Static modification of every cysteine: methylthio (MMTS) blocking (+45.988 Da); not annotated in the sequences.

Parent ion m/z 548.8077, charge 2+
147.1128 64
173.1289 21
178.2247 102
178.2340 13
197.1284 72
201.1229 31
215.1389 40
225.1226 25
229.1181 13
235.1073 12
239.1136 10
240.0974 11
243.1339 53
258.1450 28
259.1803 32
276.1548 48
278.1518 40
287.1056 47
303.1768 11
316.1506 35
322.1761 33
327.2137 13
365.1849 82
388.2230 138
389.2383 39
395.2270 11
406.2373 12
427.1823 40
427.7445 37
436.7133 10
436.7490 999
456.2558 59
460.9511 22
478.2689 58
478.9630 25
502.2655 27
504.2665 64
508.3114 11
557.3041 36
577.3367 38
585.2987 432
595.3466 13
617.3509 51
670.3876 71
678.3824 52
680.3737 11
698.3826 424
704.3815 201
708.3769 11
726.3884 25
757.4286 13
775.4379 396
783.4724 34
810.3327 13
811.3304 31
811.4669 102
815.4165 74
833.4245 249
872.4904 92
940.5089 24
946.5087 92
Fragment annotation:
147.1128 y1
278.1518 y2
365.1849 y3
478.2689 y4
577.3367 y5
678.3824 y6
775.4379 y7
388.2230 y7²⁺
872.4904 y8
436.7490 y8²⁺
225.1226 b2
322.1761 b3
757.4286 y7-H2O
427.7445 y8-H2O²⁺
502.2655 b5-H2O
197.1284 a2
173.1289 TV-CO internal
201.1229 TV internal
395.2270 PPTV internal
508.3114 PPTVI internal
595.3466 PPTVIS internal
Candidate: [Gln->pyro-Glu]-QLPPTVISMK
Certainty: secure, 99%
PTMs: cyclisation to pyroglutamate on the N-terminus | Formula: C50H85N11O14S | Calculated mass: 1095.5998 Da | Backbone bonds with an ion: 8 of 9 | From protein: Probable helicase senataxin (Setx, A2AKX3) | Order not fixed by the main ion series: Q1-L2

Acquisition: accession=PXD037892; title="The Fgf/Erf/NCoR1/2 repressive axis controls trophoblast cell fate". Species sampled: Mus musculus. Experimental condition: strain: TSGFP trophoblast stem cell line; material: trophoblast stem cells; genotype: Tbl1x-3xFlag overexpression; treatment: PD0325901; dose: 3 µM; extract: anti-FLAG co-immunoprecipitation of nuclear extract, on-bead digest; method: Orbitrap Fusion Lumos. The proteins underwent trypsin digestion. Fragmentation: HCD.